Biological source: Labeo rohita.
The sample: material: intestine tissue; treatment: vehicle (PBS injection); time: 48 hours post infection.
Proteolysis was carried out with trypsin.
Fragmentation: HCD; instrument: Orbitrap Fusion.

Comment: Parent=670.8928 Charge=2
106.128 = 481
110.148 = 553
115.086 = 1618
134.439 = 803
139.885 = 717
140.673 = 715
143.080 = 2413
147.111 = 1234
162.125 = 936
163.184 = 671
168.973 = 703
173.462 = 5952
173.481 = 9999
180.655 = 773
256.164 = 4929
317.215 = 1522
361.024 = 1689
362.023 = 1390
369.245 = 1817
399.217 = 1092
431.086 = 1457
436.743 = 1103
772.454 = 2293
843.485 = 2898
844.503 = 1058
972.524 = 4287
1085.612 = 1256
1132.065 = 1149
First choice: (+43.01)-VLLEAGEGLVGLK
Posterior probability: 0.85
Calculated monoisotopic mass: 1339.7711 Da | Error: -0.1 ppm | Backbone bonds with an ion: 7 of 12 | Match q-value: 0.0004 | Precursor neutral mass: 1339.771 Da
What each peak is: 115.086 -> a_1 | 143.080 -> b_1 | 147.111 -> y_1 | 256.164 -> b_2 | 317.215 -> y_3 | 369.245 -> b_3 | 399.217 -> internal-EGLV | 772.454 -> y_8 | 843.485 -> y_9 | 972.524 -> y_10 | 1085.612 -> y_11